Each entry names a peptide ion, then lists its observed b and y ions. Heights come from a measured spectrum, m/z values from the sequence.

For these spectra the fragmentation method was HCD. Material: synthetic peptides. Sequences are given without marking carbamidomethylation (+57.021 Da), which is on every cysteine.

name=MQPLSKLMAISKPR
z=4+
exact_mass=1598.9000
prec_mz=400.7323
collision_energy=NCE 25
m/z (Th),Height,label
175.119,68,y1
244.153,32,y4++
260.106,141,b2
272.172,104,y2
300.695,19,y5++
336.214,47,y6++
377.562,12,y10+++
400.267,384,y3
401.734,63,y7++
415.257,25,y11+++
447.608,999,y12+++
458.276,65,y8++
487.299,290,y4
522.323,48,y9++
565.839,221,y10++
600.383,86,y5
622.381,123,y11++
670.908,15,y12++
671.420,73,y6
802.460,27,y7
915.544,21,y8

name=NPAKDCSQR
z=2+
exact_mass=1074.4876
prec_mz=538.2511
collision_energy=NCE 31
m/z (Th),Height,label
175.119,81,y1
212.103,214,b2
283.140,150,b3
390.210,82,y3
397.185,105,y6++
432.703,162,y7++
481.230,999,y8++
550.240,249,y4
665.267,629,y5
793.362,537,y6
864.399,288,y7

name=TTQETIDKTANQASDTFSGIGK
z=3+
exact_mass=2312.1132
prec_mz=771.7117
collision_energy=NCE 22
m/z (Th),Height,label
147.113,19,y1
203.103,294,b2
204.134,271,y2
317.218,34,y3
331.161,86,b3
374.240,93,y4
456.227,21,y9++
460.204,218,b4
461.272,124,y5
491.746,33,y10++
509.756,33,b9++
545.275,34,b10++
555.775,88,y11++
561.251,114,b5
602.296,105,b11++
608.340,127,y6
612.796,113,y12++
648.315,41,y13++
666.326,367,b12++
674.336,156,b6
698.839,26,y14++
701.844,296,b13++
709.388,173,y7
745.360,134,b14++
762.886,144,y15++
789.362,42,b7
802.874,50,b15++
820.400,391,y16++
824.415,238,y8
853.397,45,b16++
876.942,358,y17++
911.447,999,y9
917.457,31,b8
926.932,19,b17++
927.466,659,y18++
970.448,26,b18++
982.484,606,y10
991.987,545,y19++
1018.505,55,b9
1055.500,58,b20++
1056.016,462,y20++
1084.011,9,b21++
1089.542,132,b10
1106.540,17,y21++
1110.543,87,y11
1203.585,89,b11
1224.585,85,y12
1295.623,26,y13
1331.644,25,b12
1396.670,18,y14
1402.681,14,b13

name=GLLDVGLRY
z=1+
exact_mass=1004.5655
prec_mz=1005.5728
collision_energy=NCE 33
m/z (Th),Height,label
171.113,59,b2
284.197,27,b3
338.182,32,y2
399.224,132,b4
498.292,48,b5
508.288,84,y4
555.314,48,b6
607.356,999,y5
668.398,33,b7
722.383,41,y6
824.499,94,b8

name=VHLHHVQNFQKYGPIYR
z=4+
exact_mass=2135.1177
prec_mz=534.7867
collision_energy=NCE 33
m/z (Th),Height,label
175.119,106,y1
237.135,547,b2
274.663,193,y4++
303.174,24,y5++
312.672,131,b5++
338.182,109,y2
350.219,163,b3
362.206,43,b6++
384.706,22,y6++
426.235,74,b7++
448.753,66,y7++
451.266,98,y3
483.257,230,b8++
487.278,138,b4
504.937,6,y12+++
511.269,29,b12+++
512.782,14,y8++
530.276,25,b13+++
548.319,357,y4
550.623,94,y13+++
556.791,132,b9++
562.627,6,b14+++
586.317,30,y9++
596.309,160,y14+++
605.341,999,y5
620.820,87,b10++
624.336,154,b5
634.004,119,y15+++
643.338,95,y10++
679.690,63,y16+++
684.868,13,b11++
707.367,103,y11++
723.405,65,b6
756.902,125,y12++
766.399,14,b12++
768.404,708,y6
825.431,230,y13++
851.464,28,b7
893.960,43,y14++
896.499,206,y7
965.506,33,b8
1024.557,45,y8
1112.575,26,b9
1171.626,22,y9
1240.633,19,b10
1285.669,18,y10
1413.727,17,y11

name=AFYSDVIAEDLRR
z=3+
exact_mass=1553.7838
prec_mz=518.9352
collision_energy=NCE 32
m/z (Th),Height,label
175.119,72,y1
219.113,98,b2
222.656,20,y3++
280.169,9,y4++
331.220,2,y2
344.690,4,y5++
380.209,25,y6++
382.176,7,b3
436.751,46,y7++
444.304,44,y3
486.285,192,y8++
543.799,102,y9++
559.331,18,y4
587.315,454,y10++
668.846,999,y11++
688.374,7,y5
742.381,126,y12++
759.411,23,y6
872.495,14,y7
1086.590,2,y9

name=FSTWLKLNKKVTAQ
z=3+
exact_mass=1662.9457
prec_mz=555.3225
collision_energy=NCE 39
m/z (Th),Height,label
147.076,999,y1
218.114,135,y2
235.108,202,b2
515.324,96,y9++
546.325,68,y5
571.866,56,y10++
635.319,60,b5
664.906,35,y11++
674.420,53,y6
788.462,51,y7
901.547,94,y8
1029.641,71,y9
1142.726,47,y10

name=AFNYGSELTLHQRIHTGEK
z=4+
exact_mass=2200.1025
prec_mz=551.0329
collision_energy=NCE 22
m/z (Th),Height,label
147.113,13,y1
219.113,196,b2
333.156,73,b3
478.272,25,y12+++
484.767,7,y8++
496.219,29,b4
521.286,16,y13+++
544.283,20,b14+++
550.297,609,y14+++
553.297,29,y9++
569.304,445,y15+++
609.839,11,y10++
623.652,433,b16+++
623.659,433,y16+++
642.659,7,b17+++
660.363,73,y11++
661.673,999,y17+++
710.696,64,y18+++
716.905,56,y12++
781.426,24,y13++
824.942,39,y14++
853.453,255,y15++
934.974,18,b16++
934.984,18,y16++

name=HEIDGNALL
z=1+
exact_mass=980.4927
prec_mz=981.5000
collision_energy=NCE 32
m/z (Th),Height,label
267.109,887,b2
380.193,347,b3
495.220,449,b4
552.241,85,b5
666.284,422,b6
737.321,999,b7
850.405,476,b8

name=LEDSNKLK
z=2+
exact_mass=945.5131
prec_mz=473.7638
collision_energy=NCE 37
m/z (Th),Height,label
147.113,233,y1
243.134,308,b2
260.197,115,y2
295.187,16,y5++
352.701,44,y6++
358.161,50,b3
388.292,157,y3
417.222,25,y7++
445.193,129,b4
502.335,83,y4
589.367,372,y5
687.331,240,b6
704.394,999,y6
800.415,24,b7
833.436,627,y7

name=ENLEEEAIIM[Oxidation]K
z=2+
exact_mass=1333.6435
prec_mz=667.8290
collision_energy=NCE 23
m/z (Th),Height,label
147.113,318,y1
244.093,667,b2
294.148,734,y2
357.177,307,b3
407.232,732,y3
546.286,343,y9++
591.353,344,y5
720.396,509,y6
849.439,946,y7
928.426,402,b8
978.481,999,y8
1091.565,350,y9

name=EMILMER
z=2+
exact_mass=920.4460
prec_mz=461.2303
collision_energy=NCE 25
m/z (Th),Height,label
175.119,72,y1
261.090,198,b2
274.647,64,y4++
304.162,213,y2
331.189,102,y5++
374.174,46,b3
396.709,16,y6++
435.202,769,y3
487.258,4,b4
548.286,999,y4
661.370,533,y5
792.411,31,y6